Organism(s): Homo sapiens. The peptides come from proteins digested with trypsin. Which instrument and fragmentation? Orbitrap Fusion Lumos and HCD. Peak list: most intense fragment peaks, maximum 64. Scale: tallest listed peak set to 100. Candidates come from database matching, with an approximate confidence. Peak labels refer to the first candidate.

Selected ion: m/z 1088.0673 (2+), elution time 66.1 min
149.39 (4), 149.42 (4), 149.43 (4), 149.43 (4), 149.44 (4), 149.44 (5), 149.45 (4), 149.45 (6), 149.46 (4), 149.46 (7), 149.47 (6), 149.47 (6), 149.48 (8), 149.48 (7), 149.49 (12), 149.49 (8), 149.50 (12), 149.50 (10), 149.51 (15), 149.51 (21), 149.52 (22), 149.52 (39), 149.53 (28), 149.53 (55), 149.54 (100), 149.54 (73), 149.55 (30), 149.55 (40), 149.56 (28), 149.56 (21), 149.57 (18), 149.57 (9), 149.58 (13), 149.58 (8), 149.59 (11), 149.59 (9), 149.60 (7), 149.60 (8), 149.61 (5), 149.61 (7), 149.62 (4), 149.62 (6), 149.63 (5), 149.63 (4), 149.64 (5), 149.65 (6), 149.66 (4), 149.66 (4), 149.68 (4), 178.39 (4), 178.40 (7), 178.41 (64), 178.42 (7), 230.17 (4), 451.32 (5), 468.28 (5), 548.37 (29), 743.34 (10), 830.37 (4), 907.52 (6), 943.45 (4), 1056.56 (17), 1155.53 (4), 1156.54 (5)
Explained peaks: 451.32 = y1 +K[TMTpro], 548.37 = y2 +P, 907.52 = y5 +PFD, 468.28 = b1 +[TMTpro]-Y, 743.34 = b3 +C[Carbamidomethyl]N[Deamidated], 830.37 = b4 +S, 943.45 = b5 +L, 1155.53 = b7 +PD, 1156.54 = b7 isotope
Best hit: [TMTpro]-YC[Carbamidomethyl]N[Deamidated]SLPDIPFDPK[TMTpro]
Est. probability: 0.80
Lower-ranked matches: something else (prob. 0.20)